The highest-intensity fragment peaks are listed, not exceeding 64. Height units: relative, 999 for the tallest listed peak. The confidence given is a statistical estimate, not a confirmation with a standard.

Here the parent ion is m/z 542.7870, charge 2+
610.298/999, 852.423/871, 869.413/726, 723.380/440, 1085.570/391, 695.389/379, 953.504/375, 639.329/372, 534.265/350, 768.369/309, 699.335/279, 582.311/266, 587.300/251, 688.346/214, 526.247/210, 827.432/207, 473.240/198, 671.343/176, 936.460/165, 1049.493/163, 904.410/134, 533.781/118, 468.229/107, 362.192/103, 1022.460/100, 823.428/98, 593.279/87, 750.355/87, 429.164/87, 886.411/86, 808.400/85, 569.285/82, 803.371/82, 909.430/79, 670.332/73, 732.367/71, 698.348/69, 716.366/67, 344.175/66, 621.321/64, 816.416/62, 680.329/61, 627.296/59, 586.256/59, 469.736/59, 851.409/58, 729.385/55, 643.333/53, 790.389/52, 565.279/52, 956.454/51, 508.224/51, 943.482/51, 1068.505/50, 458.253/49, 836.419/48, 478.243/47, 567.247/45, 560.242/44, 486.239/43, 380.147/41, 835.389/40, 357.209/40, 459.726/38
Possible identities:
- TRTNHIETL [confident, 99%]
PTMs: none
Molecular formula: C45H77N15O16
Precursor error: -7.2 ppm
Explained intensity: 43%
Protein: General transcription factor 3C polypeptide 1 (GTF3C1, Q12789)
Residues: 268-276
Organism: Homo sapiens
Measured neutral mass: 1083.559 Da
Peak annotations:
- y3-H2O, 344.175
- y3, 362.192
- b8-H2O++, 468.229
- b4, 473.240
- p-H2O++, 533.781
- p-NH3++, 534.265
- a5, 582.311
- b5-NH3, 593.279
- b5, 610.298
- a6, 695.389
- b6, 723.380
- y7, 827.432
- b7-NH3, 835.389
- b7, 852.423
- b8-NH3, 936.460
Apparently also in the isolation window: SETELKDTY, 2+, precursor 543.25. Ions: y4 526.247, b5 560.242, y5 639.329, b6 688.346, y6 768.369, b7 803.371, y7 869.413, b8 904.410

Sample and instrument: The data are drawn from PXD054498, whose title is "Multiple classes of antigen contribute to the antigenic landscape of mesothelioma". The material is from Homo sapiens. The sample: material: pleural effusion cells; clinical group: epithelioid malignant pleural mesothelioma; extract: HLA class I peptides (W6/32 immunoprecipitation). The peptides went into the measurement without being digested by a protease. Which instrument? Bruker Daltonics timsTOF series.